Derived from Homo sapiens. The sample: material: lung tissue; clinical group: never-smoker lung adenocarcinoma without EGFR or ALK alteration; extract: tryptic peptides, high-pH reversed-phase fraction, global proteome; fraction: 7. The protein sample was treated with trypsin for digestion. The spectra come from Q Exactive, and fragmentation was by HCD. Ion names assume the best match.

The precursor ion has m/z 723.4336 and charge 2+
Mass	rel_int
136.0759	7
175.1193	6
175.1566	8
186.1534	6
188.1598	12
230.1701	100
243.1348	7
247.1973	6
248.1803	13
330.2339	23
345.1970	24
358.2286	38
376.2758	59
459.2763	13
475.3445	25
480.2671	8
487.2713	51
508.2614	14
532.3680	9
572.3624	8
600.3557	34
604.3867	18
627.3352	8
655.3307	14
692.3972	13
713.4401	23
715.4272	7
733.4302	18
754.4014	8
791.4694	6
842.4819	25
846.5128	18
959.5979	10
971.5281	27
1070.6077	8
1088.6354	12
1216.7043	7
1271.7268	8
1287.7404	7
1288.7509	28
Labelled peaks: y1 (376.2758), y2 (475.3445), y3 (604.3867), y4 (733.4302), y5 (846.5128), y6 (959.5979), y7 (1088.6354), b1 (358.2286), b2 (487.2713), b3 (600.3557), b4 (713.4401), b5 (842.4819), b6 (971.5281), a1 (330.2339), a2 (459.2763), a3 (572.3624), int(EL) (243.1348), cleaved tag (230.1701)
Best match: (+229.16)-QELLEEVK(+229.16)
Probability: 99%
PTMs: a TMT 6/10/11-plex tag on the N-terminus and a TMT 6/10/11-plex tag on K8
Calculated monoisotopic mass: 1444.8543 Da
Mass error: -1.1 ppm
Matched intensity: 69%
Backbone bonds with an ion: 7 of 7
Protein's organism: Homo sapiens
Precursor neutral mass: 1444.853 Da